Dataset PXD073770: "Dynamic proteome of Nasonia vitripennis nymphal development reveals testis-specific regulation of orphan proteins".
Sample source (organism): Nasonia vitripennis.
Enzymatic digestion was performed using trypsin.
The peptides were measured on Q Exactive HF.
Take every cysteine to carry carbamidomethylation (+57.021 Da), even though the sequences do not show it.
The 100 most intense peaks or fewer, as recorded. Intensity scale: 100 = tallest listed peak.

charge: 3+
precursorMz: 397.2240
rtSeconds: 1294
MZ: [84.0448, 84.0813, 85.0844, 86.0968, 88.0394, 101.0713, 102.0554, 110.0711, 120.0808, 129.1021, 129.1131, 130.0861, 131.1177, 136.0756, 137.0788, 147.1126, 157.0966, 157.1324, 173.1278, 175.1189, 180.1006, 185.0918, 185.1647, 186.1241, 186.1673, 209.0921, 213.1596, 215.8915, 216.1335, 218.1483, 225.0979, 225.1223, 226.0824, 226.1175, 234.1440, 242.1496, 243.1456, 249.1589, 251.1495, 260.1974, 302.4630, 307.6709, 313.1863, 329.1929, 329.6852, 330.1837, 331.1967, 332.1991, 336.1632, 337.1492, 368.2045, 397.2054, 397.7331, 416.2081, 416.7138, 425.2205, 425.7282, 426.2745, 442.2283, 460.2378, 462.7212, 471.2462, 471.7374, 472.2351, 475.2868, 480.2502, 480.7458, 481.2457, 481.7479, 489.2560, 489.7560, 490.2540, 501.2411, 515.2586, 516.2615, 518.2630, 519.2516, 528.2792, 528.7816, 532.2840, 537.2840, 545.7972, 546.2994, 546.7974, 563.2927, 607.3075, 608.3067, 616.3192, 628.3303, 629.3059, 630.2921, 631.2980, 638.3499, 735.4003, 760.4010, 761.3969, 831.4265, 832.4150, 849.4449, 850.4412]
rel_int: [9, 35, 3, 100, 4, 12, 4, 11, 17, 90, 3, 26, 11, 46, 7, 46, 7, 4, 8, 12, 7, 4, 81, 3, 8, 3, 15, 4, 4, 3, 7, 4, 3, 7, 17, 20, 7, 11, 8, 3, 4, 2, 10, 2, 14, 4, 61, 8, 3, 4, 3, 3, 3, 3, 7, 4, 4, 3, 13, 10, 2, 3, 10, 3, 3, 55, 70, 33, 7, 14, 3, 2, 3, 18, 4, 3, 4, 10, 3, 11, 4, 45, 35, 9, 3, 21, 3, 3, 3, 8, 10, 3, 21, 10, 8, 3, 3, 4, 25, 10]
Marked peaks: immonium E-H2O at 84.04, immonium K-NH3 at 84.08, immonium K-NH3 M+1 at 85.08, immonium L/I at 86.10, immonium Q at 101.07, immonium E at 102.06, immonium F at 120.08, y1-H2O at 129.10, y1-NH3 at 130.09, y1 at 147.11, y3-H2O²⁺ at 157.10, internal PS at 185.09, a2 at 185.16, a2 M+1 at 186.17, b2 at 213.16, y2-H2O at 216.13, y2 at 234.14, internal LQ at 242.15, internal NK at 243.15, y3-H2O at 313.19, y3 at 331.20, y3 M+1 at 332.20, y6²⁺ at 368.20, y7-NH3²⁺ at 416.71, y4-H2O at 442.23, y4 at 460.24, y8-H2O²⁺ at 480.25, y8-NH3²⁺ at 480.75, y8-NH3²⁺ M+1 at 481.25, y8-NH3²⁺ M+2 at 481.75, y8²⁺ at 489.26, y8²⁺ M+1 at 489.76, y8²⁺ M+2 at 490.25, internal NKFE at 519.25, y9-NH3²⁺ at 537.28, y9²⁺ at 545.80, y9²⁺ M+1 at 546.30, y9²⁺ M+2 at 546.80, y5 at 607.31, y5 M+1 at 608.31, y6 at 735.40, y7-H2O at 831.43, y7-NH3 at 832.42, y7 at 849.44, y7 M+1 at 850.44
Peptide call: VLQNKFEPSK - firm
Precursor mass error: -0.1 ppm; Bond coverage: 9 of 9; Protein match: Protein disulfide-isomerase (A0A7M7G183); Neutral mass: 1188.650 Da